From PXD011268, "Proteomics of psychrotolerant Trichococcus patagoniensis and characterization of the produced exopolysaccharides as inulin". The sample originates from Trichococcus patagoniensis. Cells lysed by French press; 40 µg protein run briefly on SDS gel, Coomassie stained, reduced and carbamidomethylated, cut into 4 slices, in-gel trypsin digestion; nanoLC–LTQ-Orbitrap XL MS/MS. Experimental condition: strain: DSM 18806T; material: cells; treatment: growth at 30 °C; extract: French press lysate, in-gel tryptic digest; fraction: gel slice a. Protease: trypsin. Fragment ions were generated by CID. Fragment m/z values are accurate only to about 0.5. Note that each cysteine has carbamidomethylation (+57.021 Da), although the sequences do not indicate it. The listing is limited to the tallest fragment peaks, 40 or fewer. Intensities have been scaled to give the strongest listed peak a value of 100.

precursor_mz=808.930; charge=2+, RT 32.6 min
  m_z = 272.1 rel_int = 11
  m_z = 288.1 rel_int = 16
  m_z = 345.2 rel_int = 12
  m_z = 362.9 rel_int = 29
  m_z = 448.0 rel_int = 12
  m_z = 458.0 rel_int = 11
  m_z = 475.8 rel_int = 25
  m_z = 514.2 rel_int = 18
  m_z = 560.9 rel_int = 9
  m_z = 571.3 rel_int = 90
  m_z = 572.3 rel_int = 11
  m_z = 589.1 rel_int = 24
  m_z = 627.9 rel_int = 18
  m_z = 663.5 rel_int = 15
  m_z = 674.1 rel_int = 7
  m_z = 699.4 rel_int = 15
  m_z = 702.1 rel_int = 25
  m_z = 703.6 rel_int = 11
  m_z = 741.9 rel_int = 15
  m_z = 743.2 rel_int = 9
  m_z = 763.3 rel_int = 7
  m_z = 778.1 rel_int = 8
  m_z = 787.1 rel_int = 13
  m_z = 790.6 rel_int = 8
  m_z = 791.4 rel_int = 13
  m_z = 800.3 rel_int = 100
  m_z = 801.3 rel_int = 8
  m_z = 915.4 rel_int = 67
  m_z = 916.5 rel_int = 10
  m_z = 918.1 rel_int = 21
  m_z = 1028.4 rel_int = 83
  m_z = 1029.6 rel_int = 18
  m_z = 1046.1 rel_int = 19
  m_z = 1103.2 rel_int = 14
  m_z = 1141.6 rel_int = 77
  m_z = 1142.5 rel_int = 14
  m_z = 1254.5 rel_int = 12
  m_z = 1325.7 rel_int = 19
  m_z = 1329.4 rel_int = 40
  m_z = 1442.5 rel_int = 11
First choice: MCAILLDTKGPEIR - almost certain, 99%
Modifications: only the fixed ones
Bonds covered: 11 of 13
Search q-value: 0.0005
Organism: Trichococcus patagoniensis
Order not fixed by the main ion series: K9-G10, P11-E12
Identified fragments: {"800.3": "y7", "571.3": "y5 or y10^2+", "1028.4": "y9", "1141.6": "y10", "915.4": "y8", "1329.4": "b12", "362.9": "b3", "702.1": "b6", "589.1": "b5", "918.1": "b8", "1325.7": "y12", "514.2": "y4", "1029.6": "y9 13C", "627.9": "y11^2+", "288.1": "y2", "663.5": "y12^2+", "699.4": "y6", "1142.5": "y10 13C", "1103.2": "b10", "1254.5": "y11", "448.0": "a4", "1442.5": "b13", "458.0": "b4-H2O", "916.5": "y8 13C", "743.2": "y13^2+", "801.3": "y7 13C", "674.1": "a6"}